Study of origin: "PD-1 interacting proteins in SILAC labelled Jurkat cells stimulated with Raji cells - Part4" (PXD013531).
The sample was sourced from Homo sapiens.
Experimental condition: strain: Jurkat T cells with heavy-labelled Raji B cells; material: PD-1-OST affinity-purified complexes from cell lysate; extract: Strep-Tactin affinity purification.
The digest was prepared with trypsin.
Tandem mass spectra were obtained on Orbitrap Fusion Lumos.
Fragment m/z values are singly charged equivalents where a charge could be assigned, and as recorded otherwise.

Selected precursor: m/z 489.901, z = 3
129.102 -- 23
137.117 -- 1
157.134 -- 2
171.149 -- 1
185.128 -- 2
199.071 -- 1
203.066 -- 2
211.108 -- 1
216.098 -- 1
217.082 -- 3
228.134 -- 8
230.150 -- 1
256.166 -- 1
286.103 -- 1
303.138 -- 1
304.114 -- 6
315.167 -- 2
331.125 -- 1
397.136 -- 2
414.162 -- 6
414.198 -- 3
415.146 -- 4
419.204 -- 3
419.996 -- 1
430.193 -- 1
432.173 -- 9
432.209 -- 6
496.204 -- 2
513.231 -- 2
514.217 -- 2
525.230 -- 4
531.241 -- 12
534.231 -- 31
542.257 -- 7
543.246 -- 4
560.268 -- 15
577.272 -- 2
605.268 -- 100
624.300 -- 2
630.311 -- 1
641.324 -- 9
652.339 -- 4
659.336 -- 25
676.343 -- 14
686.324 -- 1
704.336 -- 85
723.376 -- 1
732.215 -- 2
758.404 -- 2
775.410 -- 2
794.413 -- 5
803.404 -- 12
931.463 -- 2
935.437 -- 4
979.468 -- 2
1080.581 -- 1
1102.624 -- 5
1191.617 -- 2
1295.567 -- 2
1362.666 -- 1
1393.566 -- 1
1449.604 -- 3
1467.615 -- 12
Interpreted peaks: 542.257 = y10(2+), 514.217 = b4, 129.102 = y1-18
Match: [+57.0215]-AQQEFATGVMSNK
Match confidence: 0.40
Lower-ranked matches: FGHGRFQTMEEK as its M+1 isotope, probability 0.05
More than one sequence is compatible with the scan.
Precursor neutral mass: 1466.681 Da